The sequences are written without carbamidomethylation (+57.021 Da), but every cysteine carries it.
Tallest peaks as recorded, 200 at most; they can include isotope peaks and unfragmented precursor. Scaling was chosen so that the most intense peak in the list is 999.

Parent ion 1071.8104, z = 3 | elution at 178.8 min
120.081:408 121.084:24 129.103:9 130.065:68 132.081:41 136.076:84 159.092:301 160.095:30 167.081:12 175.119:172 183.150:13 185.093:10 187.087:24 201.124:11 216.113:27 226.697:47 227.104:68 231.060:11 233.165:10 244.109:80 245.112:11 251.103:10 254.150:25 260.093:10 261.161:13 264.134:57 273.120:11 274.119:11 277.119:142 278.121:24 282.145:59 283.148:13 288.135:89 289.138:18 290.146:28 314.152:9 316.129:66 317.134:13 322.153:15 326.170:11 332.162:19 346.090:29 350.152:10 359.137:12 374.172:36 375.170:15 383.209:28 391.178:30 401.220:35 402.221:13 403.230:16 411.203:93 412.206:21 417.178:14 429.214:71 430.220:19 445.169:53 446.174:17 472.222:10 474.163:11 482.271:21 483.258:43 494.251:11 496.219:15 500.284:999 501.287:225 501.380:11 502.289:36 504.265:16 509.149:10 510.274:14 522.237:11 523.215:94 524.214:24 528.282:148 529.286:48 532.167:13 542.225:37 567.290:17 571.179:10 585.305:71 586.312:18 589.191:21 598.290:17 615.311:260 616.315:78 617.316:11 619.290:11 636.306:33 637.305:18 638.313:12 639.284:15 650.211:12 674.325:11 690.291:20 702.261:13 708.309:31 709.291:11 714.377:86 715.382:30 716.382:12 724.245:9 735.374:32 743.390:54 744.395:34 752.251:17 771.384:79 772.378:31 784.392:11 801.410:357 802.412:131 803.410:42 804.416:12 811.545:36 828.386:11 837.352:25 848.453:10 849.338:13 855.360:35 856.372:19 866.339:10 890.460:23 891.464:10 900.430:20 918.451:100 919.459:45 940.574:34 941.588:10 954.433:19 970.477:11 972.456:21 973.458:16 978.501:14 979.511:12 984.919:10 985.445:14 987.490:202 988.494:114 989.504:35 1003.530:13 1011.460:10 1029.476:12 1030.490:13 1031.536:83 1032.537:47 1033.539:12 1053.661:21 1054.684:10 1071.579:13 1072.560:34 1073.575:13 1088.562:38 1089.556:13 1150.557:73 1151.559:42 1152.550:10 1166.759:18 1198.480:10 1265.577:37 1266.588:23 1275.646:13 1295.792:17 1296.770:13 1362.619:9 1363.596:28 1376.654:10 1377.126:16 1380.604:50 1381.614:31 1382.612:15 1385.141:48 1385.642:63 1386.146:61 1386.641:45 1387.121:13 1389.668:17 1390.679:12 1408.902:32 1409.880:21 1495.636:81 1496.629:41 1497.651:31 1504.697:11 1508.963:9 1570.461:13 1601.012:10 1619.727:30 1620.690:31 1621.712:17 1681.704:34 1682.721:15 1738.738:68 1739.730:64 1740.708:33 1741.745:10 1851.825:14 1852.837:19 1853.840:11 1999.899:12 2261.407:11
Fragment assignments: [(175.119, "y1"), (290.146, "y2"), (403.230, "y3"), (500.284, "y4"), (615.311, "y5"), (714.377, "y6"), (801.410, "y7"), (987.490, "y8"), (494.251, "y8++"), (1150.557, "y9"), (1265.577, "y10"), (1380.604, "y11"), (1495.636, "y12"), (1681.704, "y13"), (1738.738, "y14"), (1851.825, "y15"), (1385.141, "y23++"), (316.129, "b3"), (445.169, "b4"), (542.225, "b5"), (639.284, "b6"), (972.456, "b9"), (1029.476, "b10"), (1362.619, "b12"), (273.120, "y2-NH3"), (482.271, "y4-H2O"), (483.258, "y4-NH3"), (598.290, "y5-NH3"), (784.392, "y7-NH3"), (1363.596, "y11-NH3"), (708.309, "b7-H2O"), (709.291, "b7-NH3"), (855.360, "b8-H2O"), (954.433, "b9-H2O"), (1011.460, "b10-H2O"), (288.135, "a3"), (417.178, "a4"), (167.081, "int. PS-H2O"), (185.093, "int. PS"), (216.113, "int. GW-CO"), (227.104, "int. EP"), (231.060, "int. DD"), (233.165, "int. FL-CO"), (244.109, "int. GW"), (261.161, "int. FL"), (264.134, "int. PPS-H2O"), (274.119, "int. WS"), (277.119, "int. FE"), (282.145, "int. PPS"), (314.152, "int. PSF-H2O"), (322.153, "int. YW-CO"), (326.170, "int. DPL"), (332.162, "int. PSF"), (346.090, "int. DDD"), (350.152, "int. YW"), (359.137, "int. GWD"), (374.172, "int. FEP"), (391.178, "int. GWF"), (429.214, "int. PPSF"), (472.222, "int. LGWD"), (474.163, "int. GWDD"), (504.265, "int. GWFL"), (509.149, "int. DDDY"), (528.282, "int. PPSFV"), (532.167, "int. WDDD"), (585.305, "int. PPSFVG"), (120.081, "imm(F)"), (136.076, "imm(Y)"), (159.092, "imm(W)"), (121.084, "imm(F) isotope"), (160.095, "imm(W) isotope"), (245.112, "int. GW isotope"), (278.121, "int. FE isotope"), (283.148, "int. PPS isotope"), (289.138, "a3 isotope"), (317.134, "b3 isotope"), (430.220, "int. PPSF isotope"), (446.174, "b4 isotope"), (501.287, "y4 isotope"), (502.289, "y4 2nd isotope"), (529.286, "int. PPSFV isotope"), (586.312, "int. PPSFVG isotope"), (616.315, "y5 isotope"), (617.316, "y5 2nd isotope"), (715.382, "y6 isotope"), (716.382, "y6 2nd isotope"), (802.412, "y7 isotope"), (803.410, "y7 2nd isotope"), (804.416, "y7 3rd isotope"), (973.458, "b9 isotope"), (988.494, "y8 isotope"), (989.504, "y8 2nd isotope"), (1151.559, "y9 isotope"), (1266.588, "y10 isotope"), (1381.614, "y11 isotope"), (1382.612, "y11 2nd isotope"), (1385.642, "y23++ isotope"), (1386.146, "y23++ 2nd isotope"), (1386.641, "y23++ 3rd isotope"), (1496.629, "y12 isotope"), (1682.721, "y13 isotope"), (1739.730, "y14 isotope"), (1852.837, "y15 isotope"), (1853.840, "y15 2nd isotope")]
Leading candidate: [-17.0265]-QGFEPPSFVGWFLGWDDDYWSVDPLDR, probability 0.99
Mods: cyclisation to pyroglutamate on the N-terminus
Formula: C154H197N33O44
Precursor mass error: -3.1 ppm
Backbone bonds with an ion: 21 of 26
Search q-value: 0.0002
Measured neutral mass: 3212.409 Da

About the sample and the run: The biological source of the sample is Homo sapiens. The study asks how G-quadruplex structures in core promoter DNA influence transcription by identifying nuclear proteins that bind a biotin-labeled G4-forming core promoter DNA. Pull-downs with HEK293T nuclear extract were done with or without the G4-stabilizing ligand TMPyP4 (20 µM). The sample: strain: HEK293T; material: nuclear extract; extract: pull-down with biotinylated G4-containing core promoter DNA; treatment: TMPyP4; dose: 20 µM. Digestion enzyme: trypsin. MS/MS on Orbitrap Exploris 480, fragmentation by HCD.